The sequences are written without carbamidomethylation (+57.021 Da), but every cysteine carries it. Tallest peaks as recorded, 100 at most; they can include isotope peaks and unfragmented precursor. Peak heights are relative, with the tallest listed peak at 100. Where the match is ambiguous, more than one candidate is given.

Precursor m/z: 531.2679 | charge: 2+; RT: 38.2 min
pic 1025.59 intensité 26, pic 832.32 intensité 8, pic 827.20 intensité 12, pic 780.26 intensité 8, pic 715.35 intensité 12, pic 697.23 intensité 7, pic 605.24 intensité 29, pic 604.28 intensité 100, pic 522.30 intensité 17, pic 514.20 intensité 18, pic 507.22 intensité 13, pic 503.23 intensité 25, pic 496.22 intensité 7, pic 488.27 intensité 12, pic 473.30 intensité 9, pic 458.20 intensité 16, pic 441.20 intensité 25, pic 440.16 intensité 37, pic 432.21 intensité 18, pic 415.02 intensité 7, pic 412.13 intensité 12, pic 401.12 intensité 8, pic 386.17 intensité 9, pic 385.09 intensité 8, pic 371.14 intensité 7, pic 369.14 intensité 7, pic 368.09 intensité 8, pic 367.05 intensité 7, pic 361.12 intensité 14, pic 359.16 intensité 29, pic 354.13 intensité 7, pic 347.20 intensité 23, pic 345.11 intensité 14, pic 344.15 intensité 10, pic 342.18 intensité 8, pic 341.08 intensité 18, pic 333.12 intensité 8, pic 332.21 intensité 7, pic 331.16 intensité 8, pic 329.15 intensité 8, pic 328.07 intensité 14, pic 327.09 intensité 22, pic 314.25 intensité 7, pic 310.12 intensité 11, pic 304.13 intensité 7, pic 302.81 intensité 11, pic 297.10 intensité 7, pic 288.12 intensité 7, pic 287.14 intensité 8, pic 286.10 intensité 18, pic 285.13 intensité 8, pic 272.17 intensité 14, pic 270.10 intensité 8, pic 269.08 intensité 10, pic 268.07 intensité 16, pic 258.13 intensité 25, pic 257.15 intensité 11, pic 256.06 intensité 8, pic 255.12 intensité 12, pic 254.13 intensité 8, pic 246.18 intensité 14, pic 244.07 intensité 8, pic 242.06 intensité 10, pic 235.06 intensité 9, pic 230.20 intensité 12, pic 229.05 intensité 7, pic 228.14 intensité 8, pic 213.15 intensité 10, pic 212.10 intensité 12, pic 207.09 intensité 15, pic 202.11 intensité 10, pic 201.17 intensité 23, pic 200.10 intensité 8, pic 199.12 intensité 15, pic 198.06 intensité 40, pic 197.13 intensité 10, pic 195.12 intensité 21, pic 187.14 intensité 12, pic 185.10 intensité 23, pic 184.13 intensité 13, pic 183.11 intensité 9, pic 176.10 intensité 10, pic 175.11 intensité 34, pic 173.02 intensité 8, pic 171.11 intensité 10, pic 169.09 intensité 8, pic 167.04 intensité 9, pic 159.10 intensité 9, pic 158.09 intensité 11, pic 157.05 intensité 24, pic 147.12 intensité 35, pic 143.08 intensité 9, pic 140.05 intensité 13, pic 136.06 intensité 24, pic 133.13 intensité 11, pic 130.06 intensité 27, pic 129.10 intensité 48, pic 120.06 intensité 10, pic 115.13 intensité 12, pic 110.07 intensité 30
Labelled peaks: y1 147.12, y2 246.18, y3 347.20, y4 507.22, y5 604.28, y5^2 302.81, y7 832.32, b2 230.20, b3 345.11, b4 458.20, b6 715.35, y1-H2O 129.10, y2-H2O 228.14, b2-H2O 212.10, b3-H2O 327.09, b4-H2O 440.16, b6-H2O 697.23, prec-H2O^2 522.30, y5 13C 605.24
Possible peptides:
1. QTDIPCTVK, probability 99%
Precursor mass error: -1.0 ppm; Share of listed intensity explained: 29%; Protein: tRNA-specific 2-thiouridylase MnmA (mnmA, Q8X735); Species: Escherichia coli

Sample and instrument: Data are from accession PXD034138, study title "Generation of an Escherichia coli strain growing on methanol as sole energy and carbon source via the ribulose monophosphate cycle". Species: Escherichia coli. Conditions of this sample: material: cells. Digestion was done with trypsin. Analysis was carried out on Orbitrap Fusion Lumos. Fragments were measured at unit resolution, so match them within 0.5 m/z.